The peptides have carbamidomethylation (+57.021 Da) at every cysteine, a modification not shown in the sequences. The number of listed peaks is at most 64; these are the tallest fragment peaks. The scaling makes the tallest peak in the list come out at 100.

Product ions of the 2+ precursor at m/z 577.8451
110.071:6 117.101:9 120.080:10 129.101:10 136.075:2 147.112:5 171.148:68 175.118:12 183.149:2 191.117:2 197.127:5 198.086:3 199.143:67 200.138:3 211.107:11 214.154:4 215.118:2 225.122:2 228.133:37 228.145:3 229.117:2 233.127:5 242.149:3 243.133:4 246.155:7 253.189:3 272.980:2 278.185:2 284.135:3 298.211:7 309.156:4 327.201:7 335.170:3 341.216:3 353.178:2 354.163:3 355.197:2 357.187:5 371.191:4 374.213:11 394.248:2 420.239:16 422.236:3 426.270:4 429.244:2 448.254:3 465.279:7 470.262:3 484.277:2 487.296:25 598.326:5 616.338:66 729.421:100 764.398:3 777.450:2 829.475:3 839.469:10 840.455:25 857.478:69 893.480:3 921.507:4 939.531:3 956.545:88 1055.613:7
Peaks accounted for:
- y1, 175.118
- y2, 246.155
- y3, 374.213
- y4, 487.296
- y5, 616.338
- y6, 729.421
- y7, 857.478
- y7^2, 429.244
- y8, 956.545
- y9, 1055.613
- b2, 199.143
- b3, 298.211
- b4, 426.270
- y2-H2O, 228.145
- y3-NH3, 357.187
- y5-H2O, 598.326
- y7-H2O, 839.469
- y7-NH3, 840.455
- y7-H2O^2, 420.239
- y8-NH3^2, 470.262
- a2, 171.148
- internal VQ-CO, 200.138
- internal QI-CO, 214.154
- internal IE-H2O, 225.122
- internal VQ, 228.133
- internal QI, 242.149
- internal IE, 243.133
- internal VVQ, 327.201
- internal VQI, 341.216
- internal QIE-H2O, 353.178
- internal QIE, 371.191
- internal QIEL, 484.277
Rank 1: VVVQIELQAR (near certain)
Precursor mass error: -5.4 ppm; Explained intensity: 84%; Bonds covered: 9 of 9; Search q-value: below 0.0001; Source protein: Polyphosphate kinase (ppk, A5FB84); Protein's organism: Flavobacterium johnsoniae; Observed mass: 1153.676 Da; Stretches of unproven order: none

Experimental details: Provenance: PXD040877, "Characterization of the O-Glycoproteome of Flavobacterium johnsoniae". Organism of origin: Flavobacterium johnsoniae UW101. The sample: strain: UW101; material: soluble fraction; extract: SDS-PAGE gel bands, trypsin digest. enzyme=trypsin. The mass spectrometer used for acquisition was Orbitrap Fusion Lumos.